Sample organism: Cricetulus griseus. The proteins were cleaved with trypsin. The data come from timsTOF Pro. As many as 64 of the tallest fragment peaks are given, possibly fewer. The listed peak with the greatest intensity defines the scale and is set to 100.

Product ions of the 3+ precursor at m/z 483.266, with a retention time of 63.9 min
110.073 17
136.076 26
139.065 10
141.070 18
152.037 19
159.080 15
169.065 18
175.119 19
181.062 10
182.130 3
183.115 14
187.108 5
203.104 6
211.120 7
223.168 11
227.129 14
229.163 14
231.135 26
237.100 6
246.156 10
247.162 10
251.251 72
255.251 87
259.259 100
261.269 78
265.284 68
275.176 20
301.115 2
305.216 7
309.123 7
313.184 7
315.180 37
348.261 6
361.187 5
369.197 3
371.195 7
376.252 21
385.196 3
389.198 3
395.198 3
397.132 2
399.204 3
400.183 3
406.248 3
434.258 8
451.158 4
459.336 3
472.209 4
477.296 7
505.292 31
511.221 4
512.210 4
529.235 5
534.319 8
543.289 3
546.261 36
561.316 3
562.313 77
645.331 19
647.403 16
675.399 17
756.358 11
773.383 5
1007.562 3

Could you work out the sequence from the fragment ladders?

The precursor at m/z 483.266 with charge 3+ has a neutral mass of 1446.776 Da.

The y series goes from the C-terminus, and its starting value is water plus a proton (19.018):
y1 175.119: +156.101 = R
y2 246.156: +71.037 = A
y3 361.187: +115.031 = D
y5 546.261: +185.074 = possibly A + N, or G + Q (order not shown)
y6 645.331: +99.070 = V
y7 773.383: +128.052 = Q
From the last y ion up to MH+: 674.40 = a stretch of undetermined residues

b ions read from the N-terminal end; the starting point is a proton (1.007):
b1 376.252: +375.245 = A with the terminal +304.21
b2 505.292: +129.040 = E
b3 562.313: +57.021 = G
b4 675.399: +113.086 = L/I

So far the sequence reads (+304.21)-AEGLQV[gap 185.074]DAR, with masses in place of the unread parts. Any L could be I.

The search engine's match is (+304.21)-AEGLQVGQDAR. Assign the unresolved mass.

GQ weighs 185.080, for the gap of 185.074.
Calculated mass 1446.775 Da; observed 1446.776 Da.

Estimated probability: 0.99
Labelled peaks: 175.12: y1 | 246.16: y2 | 301.12: int. GQD | 305.22: tag ion | 348.26: a1 | 361.19: y3 | 376.25: b1 | 400.18: int. VGQD | 472.21: y4-NH3 | 477.30: a2 | 505.29: b2 | 529.24: y5-NH3 | 534.32: a3 | 546.26: y5 | 562.31: b3 | 645.33: y6 | 647.40: a4 | 675.40: b4 | 756.36: y7-NH3 | 773.38: y7